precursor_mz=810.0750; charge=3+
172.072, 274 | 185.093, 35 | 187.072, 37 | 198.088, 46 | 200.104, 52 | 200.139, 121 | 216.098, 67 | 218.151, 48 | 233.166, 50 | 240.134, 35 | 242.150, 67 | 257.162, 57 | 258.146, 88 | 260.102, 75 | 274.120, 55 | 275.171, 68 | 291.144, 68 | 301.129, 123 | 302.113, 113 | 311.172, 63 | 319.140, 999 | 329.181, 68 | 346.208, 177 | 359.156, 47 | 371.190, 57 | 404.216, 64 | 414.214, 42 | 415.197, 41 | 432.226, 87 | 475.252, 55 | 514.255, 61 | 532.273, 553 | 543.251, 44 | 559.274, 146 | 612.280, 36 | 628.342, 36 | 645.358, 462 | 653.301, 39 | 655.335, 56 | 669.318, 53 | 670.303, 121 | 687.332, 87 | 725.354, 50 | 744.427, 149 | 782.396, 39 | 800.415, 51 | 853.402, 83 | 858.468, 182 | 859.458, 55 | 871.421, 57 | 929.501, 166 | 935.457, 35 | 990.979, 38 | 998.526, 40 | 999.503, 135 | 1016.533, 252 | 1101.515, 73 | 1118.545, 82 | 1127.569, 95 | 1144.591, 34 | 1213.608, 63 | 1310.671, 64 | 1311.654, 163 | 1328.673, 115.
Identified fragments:
y2+ +QK: 275.17
y3+ +A: 346.21
y4+ +E: 475.25
y5+ +G: 532.27
y6+ +L: 645.36
y7+ +V: 744.43
y8+ +N: 858.47
y9+ +A: 929.50
y10+ +S: 1016.53
y11+ +Q: 1144.59
y12+ +S(-18.01): 1213.61
y13+ +P: 1310.67
b2+ +NG: 172.07
b3+ +F: 319.14
b4+ +I: 432.23
b10+: 1118.55
y2-H2O+: 257.16
y2-NH3+: 258.15
y3-NH3+: 329.18
y5-H2O+: 514.26
y10-H2O+: 998.53
y10-NH3+: 999.50
y11-NH3+: 1127.57
b3-H2O+: 301.13
b3-NH3+: 302.11
b4-H2O+: 414.21
b4-NH3+: 415.20
b5-NH3+: 543.25
b10-NH3+: 1101.52
a3+: 291.14
int. GE: 187.07
int. S(-18.01)Q: 198.09
int. AQ: 200.10
int. QS: 216.10
int. IQ: 242.15
int. KDD: 359.16
int. LGEA: 371.19
Proposed peptides:
* NGFIQSLKDDPS(-18.01)QSANVLGEAQK 80%
* NGFIQS(-18.01)LKDDPSQSANVLGEAQK 5%
* other 15%
The site of the modification is ambiguous.
From protein: Immunoglobulin G-binding protein A (spa, P38507); Protein positions: 62-84; Species: Staphylococcus aureus

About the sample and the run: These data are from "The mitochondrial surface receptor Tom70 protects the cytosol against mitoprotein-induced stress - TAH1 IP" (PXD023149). Taxon: Saccharomyces cerevisiae. Sample conditions: material: cell lysate; extract: GFP-Trap immunoprecipitate. Cleaved with trypsin. The instrument in this experiment was Q Exactive HF. Note that fragments of known charge are reported as if singly charged.